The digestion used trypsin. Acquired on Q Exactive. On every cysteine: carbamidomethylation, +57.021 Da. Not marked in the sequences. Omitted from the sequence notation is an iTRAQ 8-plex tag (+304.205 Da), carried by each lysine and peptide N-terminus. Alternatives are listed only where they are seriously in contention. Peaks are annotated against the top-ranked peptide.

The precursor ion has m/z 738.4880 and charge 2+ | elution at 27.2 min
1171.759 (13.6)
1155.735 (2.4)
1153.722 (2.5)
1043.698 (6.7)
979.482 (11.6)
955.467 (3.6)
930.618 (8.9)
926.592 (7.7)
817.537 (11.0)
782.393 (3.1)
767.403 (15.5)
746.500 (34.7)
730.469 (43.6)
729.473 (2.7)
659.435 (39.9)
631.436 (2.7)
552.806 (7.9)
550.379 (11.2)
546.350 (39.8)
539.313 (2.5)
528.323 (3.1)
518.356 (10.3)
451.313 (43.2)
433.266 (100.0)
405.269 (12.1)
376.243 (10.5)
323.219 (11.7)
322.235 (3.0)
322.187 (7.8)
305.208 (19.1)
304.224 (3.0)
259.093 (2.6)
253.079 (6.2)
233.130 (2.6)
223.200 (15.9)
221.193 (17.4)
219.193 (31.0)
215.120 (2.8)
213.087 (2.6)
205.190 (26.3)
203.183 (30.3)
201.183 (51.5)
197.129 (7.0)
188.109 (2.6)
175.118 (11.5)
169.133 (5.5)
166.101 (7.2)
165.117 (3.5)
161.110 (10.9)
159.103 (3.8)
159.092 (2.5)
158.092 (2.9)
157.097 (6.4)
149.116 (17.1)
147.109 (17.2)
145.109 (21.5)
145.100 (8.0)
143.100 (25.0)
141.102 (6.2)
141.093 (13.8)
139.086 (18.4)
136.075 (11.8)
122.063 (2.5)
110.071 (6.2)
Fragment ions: 305.208 cleaved tag | 405.269 a1 | 433.266 b1 | 451.313 y1 | 518.356 a2 | 546.350 b2 | 550.379 y2 | 631.436 a3 | 659.435 b3 | 729.473 precursor-H2O^2 | 730.469 b4 | 746.500 y4 | 817.537 y5 | 926.592 b6 | 930.618 y6 | 1043.698 y7
Leading candidate: QILAPVVK
Estimated confidence: likely, 70%
Other candidates: QLLAPVVK (unlikely, 30%)
Measured neutral mass: 1474.961 Da